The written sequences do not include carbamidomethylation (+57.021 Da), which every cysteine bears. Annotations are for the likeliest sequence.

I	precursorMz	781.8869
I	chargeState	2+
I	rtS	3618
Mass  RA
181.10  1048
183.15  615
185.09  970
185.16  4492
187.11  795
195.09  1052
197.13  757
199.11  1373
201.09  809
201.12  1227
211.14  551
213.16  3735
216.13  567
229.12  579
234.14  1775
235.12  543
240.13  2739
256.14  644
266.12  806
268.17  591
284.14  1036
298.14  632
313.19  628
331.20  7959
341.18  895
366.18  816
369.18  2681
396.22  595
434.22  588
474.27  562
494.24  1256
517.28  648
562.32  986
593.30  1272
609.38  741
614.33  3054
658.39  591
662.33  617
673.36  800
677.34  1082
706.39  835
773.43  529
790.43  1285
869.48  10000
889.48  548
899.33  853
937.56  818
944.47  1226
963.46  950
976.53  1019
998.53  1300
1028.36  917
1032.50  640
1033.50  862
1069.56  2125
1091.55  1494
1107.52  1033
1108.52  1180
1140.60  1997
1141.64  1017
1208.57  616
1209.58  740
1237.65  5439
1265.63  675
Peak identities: 216.13 [y2-H2O], 234.14 [y2], 240.13 [b3-H2O], 313.19 [y3-H2O], 331.20 [y3], 517.28 [y4], 614.33 [y5], 944.47 [y8], 1107.52 [y9], 1108.52 [y9 iso1], 1208.57 [y10], 1209.58 [y10 iso1]
Best candidate: LGSPTYGSWPWPSK
Certainty: 0.98
PTMs: none | Chemical formula: C75H103N17O20 | Explained intensity: 24% | Backbone bonds with an ion: 7 of 13 | Taxon: Leishmania mexicana | Stretches of unproven order: L1-P4, G7-W9, S13-K14
Probably co-isolated: VILPAAEPVAQALDR, 2+, precursor 781.95. Ions: 213.16 [b2], 474.27 [y4], 673.36 [y6], 869.48 [y8], 998.53 [y9], 1069.56 [y10], 1140.60 [y11], 1237.65 [y12]

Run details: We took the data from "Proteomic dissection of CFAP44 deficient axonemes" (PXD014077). In terms of species, the sample is from Leishmania mexicana MHOM/GT/2001/U1103. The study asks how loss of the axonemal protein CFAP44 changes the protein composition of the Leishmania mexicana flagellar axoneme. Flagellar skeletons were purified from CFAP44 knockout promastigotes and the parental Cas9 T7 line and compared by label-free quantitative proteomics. The sample: strain: MHOM/GT/2001/U1103 Cas9 T7; material: flagellar skeletons (axonemes) of promastigotes; genotype: parental (Cas9 T7); extract: detergent- and salt-insoluble flagellar skeleton fraction. Proteins were digested with trypsin. The mass spectrometer used was Q Exactive, with HCD as the fragmentation method.